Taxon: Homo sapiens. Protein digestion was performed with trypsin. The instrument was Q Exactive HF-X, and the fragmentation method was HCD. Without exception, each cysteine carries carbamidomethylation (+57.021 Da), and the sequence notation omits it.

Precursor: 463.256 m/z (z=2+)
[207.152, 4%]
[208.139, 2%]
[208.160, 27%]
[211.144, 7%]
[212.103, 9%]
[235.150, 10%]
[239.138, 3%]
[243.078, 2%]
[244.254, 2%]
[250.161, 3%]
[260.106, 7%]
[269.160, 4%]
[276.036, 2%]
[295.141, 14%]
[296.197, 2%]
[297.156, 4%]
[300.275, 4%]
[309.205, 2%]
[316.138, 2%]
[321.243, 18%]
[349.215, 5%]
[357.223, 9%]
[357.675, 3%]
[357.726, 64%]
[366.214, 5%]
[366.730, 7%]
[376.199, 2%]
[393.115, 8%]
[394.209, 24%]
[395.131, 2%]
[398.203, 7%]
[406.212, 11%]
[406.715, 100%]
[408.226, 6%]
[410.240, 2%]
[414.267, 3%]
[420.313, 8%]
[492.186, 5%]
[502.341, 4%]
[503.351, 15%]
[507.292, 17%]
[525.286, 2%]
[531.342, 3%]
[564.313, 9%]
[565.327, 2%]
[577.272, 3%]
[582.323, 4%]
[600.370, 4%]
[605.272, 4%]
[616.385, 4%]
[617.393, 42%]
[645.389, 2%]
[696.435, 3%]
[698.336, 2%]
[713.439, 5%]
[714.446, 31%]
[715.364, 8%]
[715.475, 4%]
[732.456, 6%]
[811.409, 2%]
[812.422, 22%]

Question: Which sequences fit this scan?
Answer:
  LPNT(+79.97)VLGK(+4.03) (confidence 0.99)

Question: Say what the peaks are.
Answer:
m/z 208.160: y2
m/z 321.243: y3
m/z 420.313: y4
m/z 715.364: y6
m/z 812.422: y7
m/z 406.715: y7++
m/z 211.144: b2
m/z 605.272: b5
m/z 503.351: y5-H3PO4
m/z 617.393: y6-H3PO4
m/z 698.336: y6-NH3
m/z 714.446: y7-H3PO4
m/z 357.726: y7-H3PO4++
m/z 398.203: y7-NH3++
m/z 408.226: b4-H3PO4
m/z 507.292: b5-H3PO4
m/z 577.272: a5
m/z 414.267: prec-H3PO4++
m/z 212.103: int. PN
m/z 393.115: int. PNT(+79.97)
m/z 395.131: int. NT(+79.97)V
m/z 492.186: int. PNT(+79.97)V

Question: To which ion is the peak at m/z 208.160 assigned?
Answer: m/z 208.160 = y2; the last 2 residues (GK), charge 1+.

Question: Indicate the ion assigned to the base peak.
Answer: The m/z 406.715 peak is y7++, meaning the last 7 residues (PNTVLGK), charge 2+.

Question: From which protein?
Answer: EH domain-containing protein 1 (EHD1, Q9H4M9), residues 476 to 483.

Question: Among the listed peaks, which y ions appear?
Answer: y2, y3, y4, y6 and y7.